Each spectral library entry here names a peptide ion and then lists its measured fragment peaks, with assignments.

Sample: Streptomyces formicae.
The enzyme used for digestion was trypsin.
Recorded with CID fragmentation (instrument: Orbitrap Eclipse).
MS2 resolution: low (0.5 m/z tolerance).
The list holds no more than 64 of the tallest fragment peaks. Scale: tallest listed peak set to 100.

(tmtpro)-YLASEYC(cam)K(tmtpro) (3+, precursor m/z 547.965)
{305.20, 7}
{306.14, 41} <y2++>
{306.67, 6}
{361.11, 5}
{376.19, 10}
{381.20, 8}
{387.68, 68} <y3++>
{388.18, 17}
{388.52, 6}
{403.16, 4}
{425.71, 27} <b5-H2O++>
{426.28, 6}
{433.23, 5} <y1-H2O>
{434.79, 12} <b5++>
{443.19, 4} <y4-H2O++>
{444.89, 16}
{450.28, 15}
{450.96, 6}
{451.31, 93} <y1>
{452.18, 17}
{476.39, 13}
{495.69, 15} <y5++>
{502.24, 10}
{507.36, 16} <b6-H2O++>
{508.31, 13}
{511.91, 11}
{512.59, 11}
{513.22, 18}
{516.22, 100} <b6++>
{516.80, 17}
{517.67, 42}
{521.48, 11}
{524.68, 11}
{526.88, 21}
{527.29, 19}
{530.52, 37}
{531.16, 9} <y6++>
{536.02, 20}
{538.75, 34}
{539.29, 25}
{596.27, 34} <b7++>
{596.73, 14}
{611.36, 89} <y2>
{612.25, 14} <y2 13C>
{621.29, 5}
{637.35, 6}
{652.31, 23} <b3>
{652.85, 8}
{653.49, 5}
{677.16, 9}
{678.03, 7}
{708.92, 5}
{709.33, 7}
{714.35, 6}
{739.37, 9} <b4>
{741.30, 7}
{741.71, 7}
{742.88, 6}
{743.87, 8}
{774.32, 15} <y3>
{868.53, 79} <b5>
{869.43, 15} <b5 13C>
{1031.52, 19} <b6>
{1032.57, 5} <b6 13C>
Confidence: 0.99

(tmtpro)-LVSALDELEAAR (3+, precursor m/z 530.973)
{175.10, 14} <y1>
{245.06, 12}
{246.18, 30} <y2>
{316.17, 8}
{317.18, 46} <y3>
{329.23, 17}
{338.20, 18}
{387.25, 9}
{394.12, 7}
{394.74, 55}
{395.21, 7}
{402.18, 11} <y7++>
{418.36, 61} <b1>
{430.76, 8}
{431.25, 8}
{446.23, 91} <y4>
{447.17, 17} <y4 13C>
{451.38, 15}
{452.28, 29} <b6++>
{452.85, 9}
{457.20, 11}
{457.71, 6}
{458.80, 23} <y8++>
{465.27, 25}
{465.83, 11}
{470.75, 14}
{474.28, 8}
{487.30, 6}
{495.20, 13}
{495.85, 7}
{503.25, 20}
{513.22, 47}
{514.32, 22}
{516.77, 81} <b7++>
{517.37, 48} <b2>
{518.97, 6}
{521.81, 87}
{522.40, 31}
{524.94, 7} <prec-H2O+++>
{559.37, 43} <y5>
{559.98, 6}
{560.35, 11}
{564.32, 8} <b8-H2O++>
{573.42, 100} <b8++>
{573.94, 28}
{604.42, 9} <b3>
{637.89, 68} <b9++>
{638.51, 14}
{673.58, 80} <b10++>
{675.44, 48} <b4>
{676.43, 15} <b4 13C>
{688.44, 27} <y6>
{708.90, 43} <b11++>
{709.50, 28}
{718.38, 9}
{785.37, 11} <y7-H2O>
{788.55, 31} <b5>
{789.46, 9} <b5 13C>
{803.41, 55} <y7>
{804.38, 14} <y7 13C>
{831.43, 6}
{916.43, 6} <y8>
{929.53, 7}
{1032.61, 14} <b7>
Confidence: 0.99

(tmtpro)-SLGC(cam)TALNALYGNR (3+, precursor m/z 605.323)
{289.12, 6} <y2>
{317.13, 5}
{329.12, 7} <y3-NH3>
{341.16, 24}
{346.13, 44} <y3>
{347.14, 4}
{357.68, 7}
{366.75, 6}
{403.21, 4}
{412.26, 7}
{438.71, 36}
{439.27, 11}
{447.73, 38} <b6++>
{448.26, 9}
{451.29, 6}
{454.17, 8}
{459.86, 5}
{460.72, 4}
{492.25, 7} <y4-NH3>
{495.30, 5} <b7-H2O++>
{504.24, 44} <b7++>
{504.81, 12}
{509.25, 58} <y4>
{510.22, 12} <y4 13C>
{561.30, 13} <b8++>
{562.04, 11}
{563.25, 4}
{568.48, 5}
{568.85, 15}
{569.23, 18}
{574.92, 5}
{578.81, 4}
{579.31, 18}
{588.15, 19}
{588.91, 4}
{593.65, 14}
{594.03, 13}
{596.27, 6}
{596.79, 100} <b9++>
{597.32, 45}
{622.35, 33} <y5>
{623.28, 7} <y5 13C>
{644.98, 13}
{653.30, 61} <b10++>
{653.91, 33}
{693.38, 16} <y6>
{694.33, 6} <y6 13C>
{722.35, 5} <b4>
{734.86, 52} <b11++>
{735.41, 30}
{756.38, 11}
{763.38, 11} <b12++>
{790.39, 10} <y7-NH3>
{807.44, 29} <y7>
{808.37, 8} <y7 13C>
{820.36, 5}
{823.45, 4} <b5>
{869.49, 41}
{870.37, 8}
{894.50, 15} <b6>
{903.32, 4}
{920.44, 15} <y8>
{921.43, 5} <y8 13C>
{1007.52, 5} <b7>
Confidence: 0.99

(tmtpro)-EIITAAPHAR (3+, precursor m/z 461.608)
{145.11, 3}
{192.07, 3} <y3++>
{240.69, 16} <y4++>
{246.10, 2} <y2>
{275.95, 6}
{276.32, 4} <y5++>
{305.12, 2}
{311.60, 10} <y6++>
{330.81, 5}
{352.98, 5}
{359.14, 2}
{362.14, 15}
{362.62, 17} <y7++>
{371.78, 9}
{372.20, 26}
{372.60, 3}
{380.81, 6}
{381.20, 18} <b4++>
{381.78, 7}
{383.17, 5} <y3>
{384.18, 2}
{402.27, 8}
{406.84, 3}
{407.72, 100} <b5-H2O++>
{408.25, 20}
{412.42, 2}
{412.81, 2}
{416.75, 11} <b5++>
{417.24, 4}
{426.85, 14}
{434.23, 5} <b1>
{450.34, 3}
{451.59, 2}
{452.27, 4} <b6++>
{452.76, 3}
{455.21, 8}
{455.59, 10} <prec-H2O+++>
{455.96, 6}
{480.23, 91} <y4>
{480.78, 4}
{481.26, 17}
{542.38, 3}
{546.22, 2}
{547.29, 32} <b2>
{548.23, 2} <b2 13C>
{551.23, 20} <y5>
{551.60, 3}
{552.22, 3}
{552.52, 3}
{569.20, 2}
{580.31, 2}
{605.36, 5}
{606.37, 2}
{622.35, 25} <y6>
{623.21, 9} <y6 13C>
{660.39, 29} <b3>
{661.41, 5} <b3 13C>
{723.38, 23} <y7>
{724.40, 3} <y7 13C>
{743.36, 10} <b4-H2O>
{761.45, 4} <b4>
{832.44, 5} <b5>
{833.42, 3} <b5 13C>
{903.55, 7} <b6>
Confidence: 0.99

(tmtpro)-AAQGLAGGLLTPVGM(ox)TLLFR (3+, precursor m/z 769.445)
{322.23, 13} <y2>
{373.22, 10}
{408.77, 15}
{409.30, 9}
{435.33, 12} <y3>
{437.24, 15}
{451.30, 9}
{465.75, 66} <b8++>
{466.30, 24}
{522.27, 78} <b9++>
{522.86, 50}
{525.28, 16} <y9++>
{525.74, 19}
{575.84, 12} <y10++>
{576.34, 9}
{578.90, 61} <b10++>
{579.39, 54}
{621.00, 10}
{629.45, 100} <b11++>
{629.98, 65}
{630.51, 11}
{632.32, 13} <b4 or y11++>
{696.29, 23}
{709.01, 9}
{717.36, 14} <y13++ or a5>
{734.46, 12}
{734.99, 14}
{742.11, 10}
{742.60, 21}
{745.37, 9} <b5>
{748.40, 9}
{751.26, 9}
{751.60, 9}
{752.02, 20}
{758.01, 18}
{760.45, 11}
{760.91, 19}
{853.46, 9} <y7>
{854.45, 9}
{923.67, 9}
{928.03, 24}
{930.51, 13} <b8 or y18++>
{931.58, 9}
{993.13, 10}
{993.56, 20} <b18++>
{1043.69, 15} <b9>
{1044.66, 11} <b9 13C>
{1049.60, 85} <y9>
{1050.59, 77}
{1051.55, 18}
{1067.15, 23}
{1067.69, 11}
{1096.57, 17}
{1097.11, 13}
{1150.61, 42} <y10>
{1151.59, 47}
{1152.61, 12}
{1156.75, 11} <b10>
{1157.67, 13}
{1246.78, 12}
{1257.74, 16} <b11>
{1258.75, 22}
{1263.82, 13} <y11>
{1383.89, 9}
Confidence: 0.99

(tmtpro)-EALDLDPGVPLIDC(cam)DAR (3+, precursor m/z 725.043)
{376.25, 7}
{451.28, 10}
{480.30, 74} <y8++>
{529.79, 4}
{549.19, 4}
{558.35, 13} <y10++ or b8++>
{578.27, 4}
{584.27, 5}
{585.27, 5}
{593.83, 8}
{606.78, 58} <y11++>
{607.30, 26}
{607.85, 100} <b9++>
{608.40, 22}
{616.31, 7}
{636.20, 14} <y5>
{651.22, 9}
{664.73, 10} <y12++>
{676.03, 28}
{680.56, 12}
{680.95, 13}
{681.43, 15}
{684.39, 9}
{689.83, 17}
{690.24, 7}
{694.00, 11}
{694.44, 7}
{698.24, 11}
{698.68, 83}
{699.19, 47}
{701.41, 16}
{701.89, 8}
{702.28, 4}
{704.08, 7} <b11-H2O++>
{704.46, 4}
{706.23, 4}
{706.78, 4}
{707.26, 9}
{708.30, 4}
{712.76, 5}
{715.97, 14}
{716.36, 7}
{733.49, 5} <b4>
{749.34, 9} <y6>
{769.35, 6}
{779.41, 6}
{793.23, 4}
{834.41, 5}
{846.57, 6} <b5>
{927.89, 5}
{928.39, 17}
{928.84, 7}
{959.51, 93} <y8>
{960.42, 33} <y8 13C>
{961.51, 70} <b6>
{962.33, 10} <b6 13C>
{962.71, 8}
{1021.41, 4}
{1026.47, 4}
{1115.59, 14} <y10 or b8>
{1212.55, 4} <y11>
{1214.59, 31} <b9>
{1215.54, 11} <b9 13C>
{1288.62, 5}
Confidence: 0.99